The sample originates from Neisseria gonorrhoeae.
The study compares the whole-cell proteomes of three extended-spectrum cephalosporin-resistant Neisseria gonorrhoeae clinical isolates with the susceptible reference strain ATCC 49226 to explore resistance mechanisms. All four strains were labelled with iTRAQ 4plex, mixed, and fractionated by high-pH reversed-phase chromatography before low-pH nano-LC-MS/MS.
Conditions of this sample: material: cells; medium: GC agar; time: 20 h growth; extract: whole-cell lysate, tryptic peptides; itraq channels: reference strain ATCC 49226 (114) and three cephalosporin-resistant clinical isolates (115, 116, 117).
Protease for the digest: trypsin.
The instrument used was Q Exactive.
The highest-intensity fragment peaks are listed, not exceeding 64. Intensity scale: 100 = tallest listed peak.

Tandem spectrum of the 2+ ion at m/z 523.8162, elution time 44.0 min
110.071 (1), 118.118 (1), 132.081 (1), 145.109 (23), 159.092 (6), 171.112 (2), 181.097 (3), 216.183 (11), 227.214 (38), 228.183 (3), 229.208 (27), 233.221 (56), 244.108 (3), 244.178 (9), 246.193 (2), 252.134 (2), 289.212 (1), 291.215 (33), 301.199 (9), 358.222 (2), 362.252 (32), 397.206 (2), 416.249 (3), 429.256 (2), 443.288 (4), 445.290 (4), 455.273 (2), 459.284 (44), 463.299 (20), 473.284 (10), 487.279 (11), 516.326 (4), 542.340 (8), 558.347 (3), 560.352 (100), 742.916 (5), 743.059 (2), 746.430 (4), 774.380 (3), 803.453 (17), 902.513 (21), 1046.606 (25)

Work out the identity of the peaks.
cleaved tag (145.109); imm. W (159.092); a_1+ (216.183); internal-GW (244.108); b_1+ (244.178); y_1+ (291.215); b_2+ (301.199); y_2+ (362.252); y_3-H2O+ (445.290); a_3+ (459.284); y_3+ (463.299); b_3+ (487.279); y_4-H2O+ (542.340); y_4+ (560.352); y_5+ (746.430); y_6+ (803.453)

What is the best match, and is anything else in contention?
(itraq4)-VGWPTAK(itraq4) - firm

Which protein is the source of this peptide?
Carbon starvation protein A (cstA, A0A1D3G5U4), residues 669 to 675; the same sequence is also encoded elsewhere (other genes: 1).